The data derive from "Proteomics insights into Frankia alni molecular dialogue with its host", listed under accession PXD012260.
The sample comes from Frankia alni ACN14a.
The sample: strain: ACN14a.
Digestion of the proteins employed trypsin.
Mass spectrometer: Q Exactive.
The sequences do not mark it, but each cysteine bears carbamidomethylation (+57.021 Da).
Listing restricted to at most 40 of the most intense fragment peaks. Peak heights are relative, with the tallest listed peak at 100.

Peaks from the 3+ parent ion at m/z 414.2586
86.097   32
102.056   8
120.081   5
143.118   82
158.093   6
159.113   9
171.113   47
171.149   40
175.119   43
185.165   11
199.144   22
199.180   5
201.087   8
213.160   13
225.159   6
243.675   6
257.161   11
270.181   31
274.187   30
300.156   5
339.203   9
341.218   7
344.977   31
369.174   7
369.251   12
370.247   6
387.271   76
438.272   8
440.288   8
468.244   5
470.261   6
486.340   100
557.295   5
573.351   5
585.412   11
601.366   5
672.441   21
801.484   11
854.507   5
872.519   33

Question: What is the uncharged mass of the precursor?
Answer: 1239.754 Da, where the mass equals 3 times (m/z − 1.00728).

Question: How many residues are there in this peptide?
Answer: A total of 12 residues.

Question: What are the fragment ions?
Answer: 175.119 y1, 274.187 y2, 387.271 y3, 486.340 y4, 243.675 y4++, 585.412 y5, 672.441 y6, 801.484 y7, 872.519 y8, 171.113 b2, 270.181 b3, 369.251 b4, 440.288 b5, 854.507 b9, 158.093 y1-NH3, 257.161 y2-NH3, 370.247 y3-NH3, 143.118 a2, 171.149 internal VV-CO, 185.165 internal VL-CO, 199.144 internal VV, 201.087 internal AE, 213.160 internal VL, 300.156 internal VAE, 86.097 imm(L/I), 102.056 imm(E)

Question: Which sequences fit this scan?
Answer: AVVVAESVVLVR, probability 0.99

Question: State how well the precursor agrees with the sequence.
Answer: Computed m/z 414.2590, giving -0.9 ppm error.

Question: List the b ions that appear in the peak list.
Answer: b2, b3, b4, b5 and b9.